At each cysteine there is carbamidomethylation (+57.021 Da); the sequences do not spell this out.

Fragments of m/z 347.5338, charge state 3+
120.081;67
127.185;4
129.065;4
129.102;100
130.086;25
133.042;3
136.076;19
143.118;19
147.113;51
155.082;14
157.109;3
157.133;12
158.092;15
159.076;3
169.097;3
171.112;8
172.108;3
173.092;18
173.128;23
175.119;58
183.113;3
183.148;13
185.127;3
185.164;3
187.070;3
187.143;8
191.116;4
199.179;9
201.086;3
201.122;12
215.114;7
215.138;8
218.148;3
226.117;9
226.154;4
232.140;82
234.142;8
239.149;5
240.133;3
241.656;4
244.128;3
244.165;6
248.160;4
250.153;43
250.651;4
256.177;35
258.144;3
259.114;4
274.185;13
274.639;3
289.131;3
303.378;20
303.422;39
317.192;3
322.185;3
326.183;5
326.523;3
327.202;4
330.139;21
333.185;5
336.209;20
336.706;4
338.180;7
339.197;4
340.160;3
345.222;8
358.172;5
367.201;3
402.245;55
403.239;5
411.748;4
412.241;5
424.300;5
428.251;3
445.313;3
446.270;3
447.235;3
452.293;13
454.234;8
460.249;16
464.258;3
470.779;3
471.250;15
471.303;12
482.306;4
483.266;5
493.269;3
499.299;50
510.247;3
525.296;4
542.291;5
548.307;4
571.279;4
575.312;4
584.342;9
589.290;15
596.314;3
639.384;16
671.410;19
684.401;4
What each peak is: y1 = 175.119 | y2 = 232.140 | y3 = 345.222 | y4 = 402.245 | y5 = 499.299 | y5²⁺ = 250.153 | b3 = 358.172 | b4 = 471.250 | b5 = 542.291 | y1-H2O = 157.109 | y1-NH3 = 158.092 | y2-NH3 = 215.114 | b2-NH3 = 226.117 | b3-H2O = 340.160 | b4-NH3 = 454.234 | int. KDLA = 428.251
Top candidate: NKDLAPGIGR 0.99
Modified residues: none; Chemical formula: C44H77N15O14; Monoisotopic mass: 1039.5774 Da; Explained intensity: 30%; Cleavages seen: 7 of 9; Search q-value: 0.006; From protein: Large ribosomal subunit protein eL6 (RPL6, A0A2B4S5U2); Location: 9-18; Species: Stylophora pistillata

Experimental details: The sample was prepared from Stylophora pistillata. The sample: material: whole body tissue; treatment: seawater pCO2 ~480 ppm (control); time: 62 days; medium: seawater at 28 C; method: Q Exactive HF, label-free. Cleavage enzyme: trypsin. The spectra were recorded with HCD fragmentation.